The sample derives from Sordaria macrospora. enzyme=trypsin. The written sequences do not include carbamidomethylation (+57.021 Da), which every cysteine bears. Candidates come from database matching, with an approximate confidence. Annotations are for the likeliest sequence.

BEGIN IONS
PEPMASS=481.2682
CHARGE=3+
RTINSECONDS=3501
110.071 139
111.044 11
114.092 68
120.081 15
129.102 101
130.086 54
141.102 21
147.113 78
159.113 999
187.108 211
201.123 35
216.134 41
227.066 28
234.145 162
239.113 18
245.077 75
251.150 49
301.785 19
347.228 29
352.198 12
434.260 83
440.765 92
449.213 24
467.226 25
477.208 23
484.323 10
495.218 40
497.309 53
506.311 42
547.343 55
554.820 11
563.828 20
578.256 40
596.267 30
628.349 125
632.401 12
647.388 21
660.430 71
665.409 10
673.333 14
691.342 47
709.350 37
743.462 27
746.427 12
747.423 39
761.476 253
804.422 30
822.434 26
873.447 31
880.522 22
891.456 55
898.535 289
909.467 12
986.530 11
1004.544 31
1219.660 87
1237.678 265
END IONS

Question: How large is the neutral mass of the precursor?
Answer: 1440.783 Da, which is the difference m/z − 1.00728 multiplied by 3.

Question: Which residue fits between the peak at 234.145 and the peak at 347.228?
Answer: Delta = 113.083; match: leucine or isoleucine (L/I) (residue mass 113.084).

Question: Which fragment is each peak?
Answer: y1 +K = 147.113, y2 +S = 234.145, y3 +L = 347.228, y4 +S = 434.260, y5 +L = 547.343, y6 +L = 660.430, y7 +T = 761.476, y8 +H = 898.535, y9²⁺ +I = 506.311, y10²⁺ +D = 563.828, y11²⁺ +E = 628.349, b2 +SV = 187.108, y1-H2O = 129.102, y1-NH3 = 130.086, y2-H2O = 216.134, y7-H2O = 743.462, y8-H2O = 880.522, y8-H2O²⁺ = 440.765, y9-H2O²⁺ = 497.309, y10-H2O²⁺ = 554.820, y11-H2O = 1237.678, a2 = 159.113, int. LS = 201.123, int. ED-H2O = 227.066, int. HT = 239.113, int. ED = 245.077, int. IH = 251.150, int. IHT = 352.198, int. DIHT = 467.226, int. EDIH = 495.218, immonium H = 110.071

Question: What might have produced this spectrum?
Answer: SVEDIHTLLSLSK
Posterior probability: 99%

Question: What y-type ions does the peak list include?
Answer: y1, y2, y3, y4, y5, y6, y7, y8, y9, y10 and y11.

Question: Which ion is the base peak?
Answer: Peak m/z 159.113 -> a2: the first 2 residues (SV), charge 1+, minus CO.

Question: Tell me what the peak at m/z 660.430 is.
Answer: Peak at m/z 660.430, assigned y6: the last 6 residues (LLSLSK), charge 1+.